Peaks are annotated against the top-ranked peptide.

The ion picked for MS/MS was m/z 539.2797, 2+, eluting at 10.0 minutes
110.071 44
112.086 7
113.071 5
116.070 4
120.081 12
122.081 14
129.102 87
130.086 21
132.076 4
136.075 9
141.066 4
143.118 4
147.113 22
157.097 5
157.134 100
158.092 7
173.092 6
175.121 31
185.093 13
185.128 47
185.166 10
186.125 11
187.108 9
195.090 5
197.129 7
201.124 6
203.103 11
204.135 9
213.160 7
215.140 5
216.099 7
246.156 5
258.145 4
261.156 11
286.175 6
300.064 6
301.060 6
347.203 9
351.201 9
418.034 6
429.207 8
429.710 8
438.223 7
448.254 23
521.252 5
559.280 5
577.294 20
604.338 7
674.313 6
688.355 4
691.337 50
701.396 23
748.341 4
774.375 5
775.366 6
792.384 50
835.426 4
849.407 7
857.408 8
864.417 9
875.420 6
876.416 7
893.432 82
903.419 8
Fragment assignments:
175.121: y1 +R
246.156: y2 +A
347.203: y3 +T
448.254: y4 +T
577.294: y5 +E
691.337: y6 +N
792.384: y7 +T
893.432: y8 +T
185.128: b2 +AL
286.175: b3 +T
158.092: y1-NH3
559.280: y5-H2O
674.313: y6-NH3
774.375: y7-H2O
875.420: y8-H2O
157.134: a2
173.092: internal-TA
185.093: internal-TT-H2O
197.129: internal-LT-H2O
203.103: internal-TT
215.140: internal-LT
216.099: internal-TN
112.086: imm(R-NH3)
Possible identities:
1. ALTTNETTAR	99%
Molecular formula: C43H76N14O18
Theoretical neutral mass: 1076.5462 Da
Cleavages seen: 8 of 9
Neutral mass: 1076.545 Da

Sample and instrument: Experimental condition: organism: human gut metagenome; material: feces (ex vivo cultured gut microbiota). Proteins were digested with trypsin. Instrument used: Orbitrap Exploris 480. Fragmentation used: HCD.